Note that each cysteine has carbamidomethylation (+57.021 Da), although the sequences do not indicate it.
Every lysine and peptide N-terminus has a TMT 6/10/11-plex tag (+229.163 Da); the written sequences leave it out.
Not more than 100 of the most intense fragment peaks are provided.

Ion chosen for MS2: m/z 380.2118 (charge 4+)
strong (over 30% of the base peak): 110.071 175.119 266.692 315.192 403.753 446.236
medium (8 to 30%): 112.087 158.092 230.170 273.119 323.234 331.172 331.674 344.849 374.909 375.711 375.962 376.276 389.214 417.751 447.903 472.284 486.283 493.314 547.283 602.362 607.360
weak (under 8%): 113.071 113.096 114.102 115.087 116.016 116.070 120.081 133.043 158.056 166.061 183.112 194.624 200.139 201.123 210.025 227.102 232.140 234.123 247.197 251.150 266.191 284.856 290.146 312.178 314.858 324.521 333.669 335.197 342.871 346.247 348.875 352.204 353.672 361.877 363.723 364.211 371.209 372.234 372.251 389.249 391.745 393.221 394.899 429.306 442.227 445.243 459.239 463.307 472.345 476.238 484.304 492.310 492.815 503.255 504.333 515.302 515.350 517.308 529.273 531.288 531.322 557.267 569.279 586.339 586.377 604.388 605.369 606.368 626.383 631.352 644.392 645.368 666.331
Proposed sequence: KSCHTGVDR (very strong, 99%)
Modified residues: only the fixed ones | Molecular formula: C57[13C]8H110N18[15N]2O19S | Explained intensity: 41% | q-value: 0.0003 | Observed mass: 1516.818 Da | Order taken from the database: K1-C3
Ion assignments:
m/z 110.07: imm H
m/z 112.09: imm R-NH3
m/z 133.04: imm C(cam)
m/z 158.09: y1-NH3
m/z 175.12: y1
m/z 230.17: cleaved tag
m/z 273.12: y2-NH3
m/z 290.15: y2
m/z 324.52: b4^3
m/z 333.67: y6-H2O^2
m/z 375.71: parent-H2O^4
m/z 375.96: parent-H2O^4 M+1
m/z 389.21: y3
m/z 417.75: b3^2
m/z 446.24: y4
m/z 486.28: b4^2
m/z 529.27: y5-H2O
m/z 547.28: y5
m/z 666.33: y6-H2O

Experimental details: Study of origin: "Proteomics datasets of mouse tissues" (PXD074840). Sample origin: Mus musculus. The sample: strain: C57BL/6N; sex: male and female mixed in TMT set. Digestion of the proteins employed trypsin. Fragmentation by HCD; spectra measured on Orbitrap Exploris 240.